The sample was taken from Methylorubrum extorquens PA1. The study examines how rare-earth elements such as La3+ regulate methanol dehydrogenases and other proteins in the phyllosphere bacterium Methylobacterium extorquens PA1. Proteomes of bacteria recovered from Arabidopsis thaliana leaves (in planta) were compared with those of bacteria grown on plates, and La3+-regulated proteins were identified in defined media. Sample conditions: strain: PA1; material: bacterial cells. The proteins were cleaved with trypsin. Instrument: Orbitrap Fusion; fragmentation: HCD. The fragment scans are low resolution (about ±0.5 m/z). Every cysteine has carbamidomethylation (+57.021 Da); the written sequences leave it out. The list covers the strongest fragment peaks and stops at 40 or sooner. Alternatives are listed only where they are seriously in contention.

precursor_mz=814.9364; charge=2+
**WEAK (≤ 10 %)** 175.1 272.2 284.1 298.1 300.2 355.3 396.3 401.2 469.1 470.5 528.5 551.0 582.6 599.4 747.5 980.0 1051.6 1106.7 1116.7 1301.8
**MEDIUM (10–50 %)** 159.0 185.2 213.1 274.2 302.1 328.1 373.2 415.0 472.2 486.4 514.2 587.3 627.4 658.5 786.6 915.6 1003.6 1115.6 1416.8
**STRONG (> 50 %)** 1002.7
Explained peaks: y9+ 1002.7, b3+ 328.1, y6+ 658.5, a2+ 185.2, b4+ 514.2, y9+ isotope 1003.6, y10+ 1115.6, a4+ 486.4, y3+ 373.2, y2+ 274.2, y8+ 915.6, Imm-W 159.0, y7+ 786.6, b2+ 213.1, y12+ 1416.8, y4+ 472.2, y5+ 587.3, b5+ 627.4, y1+ 175.1, y11+ 1301.8, y3-H2O+ 355.3, a3+ 300.2, y10+ isotope 1116.7, a5+ 599.4
Putative peptide: IVDWLSEQADVVVR
Confidence: almost certain, 99%
Competing matches: -
Modified residues: none
Monoisotopic mass: 1627.8570 Da
Explained intensity: 79%
Bond coverage: 12 of 13
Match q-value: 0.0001
Precursor neutral mass: 1627.858 Da
Residues whose order the peaks leave open: I1-V2